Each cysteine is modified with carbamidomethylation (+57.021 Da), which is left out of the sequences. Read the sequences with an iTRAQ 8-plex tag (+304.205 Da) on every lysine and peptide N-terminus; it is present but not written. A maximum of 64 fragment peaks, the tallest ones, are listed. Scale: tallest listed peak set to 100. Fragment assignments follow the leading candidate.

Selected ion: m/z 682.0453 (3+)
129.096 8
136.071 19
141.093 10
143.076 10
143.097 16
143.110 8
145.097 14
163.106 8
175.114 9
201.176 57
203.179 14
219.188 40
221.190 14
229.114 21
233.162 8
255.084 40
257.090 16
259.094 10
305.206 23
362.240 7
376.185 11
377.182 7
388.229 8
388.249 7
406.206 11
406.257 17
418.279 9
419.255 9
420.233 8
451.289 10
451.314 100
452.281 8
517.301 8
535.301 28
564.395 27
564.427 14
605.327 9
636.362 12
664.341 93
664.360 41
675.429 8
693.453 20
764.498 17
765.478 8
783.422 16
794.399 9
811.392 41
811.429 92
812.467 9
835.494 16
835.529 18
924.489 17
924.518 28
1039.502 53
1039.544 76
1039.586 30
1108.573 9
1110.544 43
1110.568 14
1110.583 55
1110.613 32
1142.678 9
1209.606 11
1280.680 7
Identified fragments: y1 (451.314) | y2 (564.395) | y3 (693.453) | y5 (835.529) | b1 (406.257) | b2 (535.301) | b3 (664.341) | b4 (811.429) | b5 (924.489) | b6 (1039.544) | b7 (1110.568) | b9 (1280.680) | y3-H2O (675.429) | b2-H2O (517.301) | a3 (636.362) | a4 (783.422) | internal FID (376.185)
ID: TEEFIDAVAAELK (secure)
Mods: only the fixed ones; Molecular formula: C78[13C]14H150N20[15N]2O29; Calculated mass: 2043.1349 Da; Explained intensity: 40%; Cleavages seen: 12 of 12; Protein's organism: Arachis hypogaea; Measured neutral mass: 2043.114 Da; Order not fixed by the main ion series: none

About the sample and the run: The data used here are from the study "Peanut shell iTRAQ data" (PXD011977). Material from Arachis hypogaea was analysed. Sample conditions: run type: fraction series; material: shell; extract: high-pH reversed-phase peptide fraction; itraq channels: mixed treatment conditions. Protease: trypsin. The peptides were measured on TripleTOF 5600.